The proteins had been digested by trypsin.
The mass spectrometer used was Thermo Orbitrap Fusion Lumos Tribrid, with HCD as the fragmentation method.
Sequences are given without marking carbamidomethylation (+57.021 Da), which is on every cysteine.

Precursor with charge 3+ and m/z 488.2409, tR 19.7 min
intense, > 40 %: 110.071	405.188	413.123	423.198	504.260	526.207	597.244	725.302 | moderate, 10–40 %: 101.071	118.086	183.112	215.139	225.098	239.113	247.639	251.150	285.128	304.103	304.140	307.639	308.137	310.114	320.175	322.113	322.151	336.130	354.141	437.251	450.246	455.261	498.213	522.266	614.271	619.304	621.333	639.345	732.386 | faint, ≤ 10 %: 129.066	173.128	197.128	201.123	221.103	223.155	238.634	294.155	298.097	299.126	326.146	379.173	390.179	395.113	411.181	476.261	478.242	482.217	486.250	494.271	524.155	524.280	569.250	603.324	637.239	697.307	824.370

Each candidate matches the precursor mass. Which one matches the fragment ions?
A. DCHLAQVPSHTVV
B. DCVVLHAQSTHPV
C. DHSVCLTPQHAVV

Option A: DCHLAQVPSHTVV.

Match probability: 99%
Assigned peaks:
413.123	b3
597.244	b5
110.071	immonium H
526.207	b4
725.302	b6
423.198	PSHT internal
639.345	y6
522.266	PSHTV internal
304.140	PSH-H2O internal
621.333	y6-H2O
101.071	immonium Q
239.113	HT internal
322.151	PSH internal
437.251	y4-H2O
118.086	y1
498.213	a4
225.098	SH internal
455.261	y4
251.150	HL internal
308.137	SHT-H2O internal
183.112	TV-H2O internal
450.246	HLAQ internal
320.175	y6 2+
395.113	b3-H2O
221.103	HT-H2O internal
298.097	CH internal
326.146	SHT internal
411.181	CHL internal
197.128	VP internal
697.307	a6
201.123	TV internal
824.370	b7
299.126	b5 2+
524.280	y5-H2O
173.128	TV-CO internal
482.217	CHLA internal
569.250	a5
223.155	HL-CO internal